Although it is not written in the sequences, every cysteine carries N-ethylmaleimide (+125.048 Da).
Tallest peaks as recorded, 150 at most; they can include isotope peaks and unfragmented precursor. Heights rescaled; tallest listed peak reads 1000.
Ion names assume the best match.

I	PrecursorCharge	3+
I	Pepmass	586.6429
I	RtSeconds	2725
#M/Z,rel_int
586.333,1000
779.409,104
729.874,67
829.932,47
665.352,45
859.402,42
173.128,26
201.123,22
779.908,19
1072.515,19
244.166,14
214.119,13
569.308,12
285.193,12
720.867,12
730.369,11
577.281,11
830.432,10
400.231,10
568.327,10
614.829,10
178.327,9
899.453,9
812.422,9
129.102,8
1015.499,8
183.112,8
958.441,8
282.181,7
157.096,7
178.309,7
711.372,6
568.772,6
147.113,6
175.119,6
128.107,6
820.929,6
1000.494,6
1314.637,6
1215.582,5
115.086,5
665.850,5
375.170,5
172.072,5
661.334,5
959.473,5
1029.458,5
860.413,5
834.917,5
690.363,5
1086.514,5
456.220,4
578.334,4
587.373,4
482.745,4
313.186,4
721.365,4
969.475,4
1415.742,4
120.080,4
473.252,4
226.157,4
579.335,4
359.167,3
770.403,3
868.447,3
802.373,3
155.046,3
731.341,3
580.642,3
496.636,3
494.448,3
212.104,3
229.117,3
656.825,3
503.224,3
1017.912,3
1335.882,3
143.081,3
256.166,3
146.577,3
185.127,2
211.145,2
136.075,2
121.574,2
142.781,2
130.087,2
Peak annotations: 147.113: y1+, 244.166: y2+, 690.363: y6+, 959.473: y9+, 614.829: y11++, 665.352: y12++, 729.874: y13++, 779.409: y14++, 829.932: y15++, 201.123: b2+, 400.231: b7++, 129.102: y1-H2O+, 130.087: y1-NH3+, 226.157: y2-H2O+, 656.825: y12-NH3++, 720.867: y13-H2O++, 770.403: y14-H2O++, 820.929: y15-H2O++, 183.112: b2-H2O+, 282.181: b3-H2O+, 173.128: a2+, 580.642: p-H2O+++, 120.080: immonium F, 665.850: y12++ iso1, 721.365: y13-H2O++ iso1, 779.908: y14++ iso1, 830.432: y15++ iso1
Putative peptide: VTVETIRPGDGQNFPK, probability 99%
PTMs: none | Theoretical neutral mass: 1756.9108 Da | Bond coverage: 9 of 15 | Specificity: one end was not made by the enzyme | Order not fixed by the main ion series: I6-R7, P8-D10, G11-F14

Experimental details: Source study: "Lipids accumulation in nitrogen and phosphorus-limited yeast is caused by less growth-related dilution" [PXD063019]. Species in the dataset: Yarrowia lipolytica and Rhodotorula toruloides. Conditions of this sample: strain: IFO0880; material: cells; method: label-free data-dependent acquisition, Orbitrap Fusion Lumos. Protease: trypsin. Ion dissociation was performed by HCD.